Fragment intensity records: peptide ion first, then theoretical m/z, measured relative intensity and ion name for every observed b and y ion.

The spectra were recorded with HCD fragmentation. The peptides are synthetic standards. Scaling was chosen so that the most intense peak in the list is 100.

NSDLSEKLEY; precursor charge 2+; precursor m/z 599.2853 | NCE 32
182.081	73	y1
202.082	100	b2
311.124	4	y2
317.109	55	b3
424.208	2	y3
430.193	10	b4
517.225	5	b5
552.303	29	y4
646.268	5	b6
681.345	17	y5
768.377	51	y6
774.363	5	b7
881.461	19	y7
887.447	17	b8
996.488	17	y8
1016.490	14	b9
1083.520	4	y9

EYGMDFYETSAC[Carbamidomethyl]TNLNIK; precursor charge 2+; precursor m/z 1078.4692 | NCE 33
147.113	25	y1
260.197	20	y2
293.113	42	b2
350.135	66	b3
374.240	65	y3
487.324	36	y4
596.202	17	b5
601.367	34	y5
702.414	39	y6
743.271	19	b6
862.445	65	y7
906.334	4	b7
933.482	52	y8
1020.514	80	y9
1121.562	100	y10
1250.604	99	y11
1413.668	61	y12
1560.736	13	y13
1675.763	10	y14

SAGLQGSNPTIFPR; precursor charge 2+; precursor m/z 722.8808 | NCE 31
159.076	8	b2
175.119	6	y1
216.098	48	b3
272.172	25	y2
329.182	18	b4
419.240	49	y3
457.241	7	b5
514.262	2	b6
532.324	6	y4
558.793	5	y10^2
633.372	4	y5
715.337	3	b8
730.425	59	y6
844.468	20	y7
931.500	19	y8
988.521	100	y9
1116.580	52	y10
1286.685	4	y12

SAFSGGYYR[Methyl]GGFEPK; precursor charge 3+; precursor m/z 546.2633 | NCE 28
147.113	3	y1
159.076	18	b2
244.166	37	y2
306.145	5	b3
393.177	2	b4
484.253	1	y8^2
565.785	2	y9^2
594.296	7	y10^2
622.807	53	y11^2
634.320	2	y6
666.323	100	y12^2
739.857	86	y13^2
775.375	4	y14^2
1060.485	2	b10

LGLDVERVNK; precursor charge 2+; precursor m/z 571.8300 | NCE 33
147.113	13	y1
171.113	26	b2
261.156	12	y2
284.197	6	b3
360.224	3	y3
372.722	7	y6^2
399.224	17	b4
430.235	13	y7^2
486.777	29	y8^2
498.292	2	b5
498.777	1	b9^2
515.288	51	y9^2
516.325	14	y4
645.368	38	y5
744.436	50	y6
783.436	9	b7
859.463	100	y7
882.504	6	b8
972.547	20	y8
996.547	12	b9
1029.569	57	y9

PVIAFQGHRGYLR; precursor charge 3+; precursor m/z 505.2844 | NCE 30
175.119	4	y1
197.128	16	b2
310.213	2	b3
381.250	1	b4
493.768	2	y8^2
567.302	9	y9^2
602.820	35	y10^2
659.362	100	y11^2
708.897	32	y12^2

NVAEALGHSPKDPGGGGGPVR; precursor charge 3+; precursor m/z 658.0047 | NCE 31
175.119	6	y1
186.124	91	y3^2
214.119	43	b2
285.156	13	b3
377.204	29	y9^2
414.198	6	b4
434.717	2	y10^2
440.220	5	b9^2
485.235	25	b5
498.765	1	y11^2
542.305	2	y6
547.291	8	y12^2
590.807	9	y13^2
599.326	7	y7
610.307	7	b12^2
656.347	11	y8
659.337	7	y14^2
687.847	23	y15^2
744.389	17	y16^2
753.400	69	y9
779.908	26	y17^2
792.400	2	b8
801.387	1	b18^2
844.429	28	y18^2
868.427	7	y10
879.432	5	b9
879.948	100	y19^2
929.482	2	y20^2
1093.575	14	y12
1180.607	7	y13
1219.607	5	b12